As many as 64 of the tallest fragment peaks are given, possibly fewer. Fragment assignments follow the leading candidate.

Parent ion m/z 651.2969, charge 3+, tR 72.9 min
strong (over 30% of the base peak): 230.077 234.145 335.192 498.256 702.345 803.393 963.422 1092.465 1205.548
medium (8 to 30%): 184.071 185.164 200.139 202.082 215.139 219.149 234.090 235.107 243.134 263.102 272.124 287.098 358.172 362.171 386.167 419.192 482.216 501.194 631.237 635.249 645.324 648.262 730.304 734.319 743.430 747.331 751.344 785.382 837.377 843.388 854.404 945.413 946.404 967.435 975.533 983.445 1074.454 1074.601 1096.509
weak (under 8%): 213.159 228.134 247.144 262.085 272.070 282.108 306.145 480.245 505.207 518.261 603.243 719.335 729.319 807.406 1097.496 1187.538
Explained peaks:
234.145 → y2 +SK
335.192 → y3 +T
498.256 → y4 +Y
645.324 → y5 +F
702.345 → y6 +G
803.393 → y7 +T
963.422 → y8 +C[Carbamidomethyl]
482.216 → y8^2+
1092.465 → y9 +E
1205.548 → y10 +L
230.077 → b2 +ND
287.098 → b3 +G
386.167 → b4 +V
501.194 → b5 +D
648.262 → b6 +F
747.331 → b7 +V
480.245 → y4-18
785.382 → y7-18
945.413 → y8-18
946.404 → y8-17
1074.454 → y9-18
1187.538 → y10-18
631.237 → b6-17
729.319 → b7-18
730.304 → b7-17
843.388 → b8-17
202.082 → a2
358.172 → a4
719.335 → a7
185.164 → internal VL-28
213.159 → internal VL
215.139 → internal LE-28
219.149 → internal FV-28
234.090 → internal C[Carbamidomethyl]T-28
235.107 → internal DF-28
243.134 → internal LE
247.144 → internal FV
262.085 → internal C[Carbamidomethyl]T
263.102 → internal DF
272.124 → internal DGV
306.145 → internal TGF
362.171 → internal VDF
419.192 → internal GVDF
Plausible peptides:
1. NDGVDFVLEC[Carbamidomethyl]TGFYTSK 99%
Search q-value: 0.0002; Precursor neutral mass: 1950.869 Da; Residues the ladder does not order: N1-D2, S16-K17

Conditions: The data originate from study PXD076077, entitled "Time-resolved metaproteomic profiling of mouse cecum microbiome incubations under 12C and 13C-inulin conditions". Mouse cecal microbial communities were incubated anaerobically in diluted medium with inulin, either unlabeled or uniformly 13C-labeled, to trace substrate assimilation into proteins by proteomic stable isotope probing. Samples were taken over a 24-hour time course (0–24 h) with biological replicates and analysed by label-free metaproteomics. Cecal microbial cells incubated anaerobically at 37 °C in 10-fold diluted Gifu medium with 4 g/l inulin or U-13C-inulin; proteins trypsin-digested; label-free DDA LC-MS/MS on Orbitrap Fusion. Peptides were generated by digestion with trypsin. Instrument and fragmentation method: Orbitrap Fusion, HCD.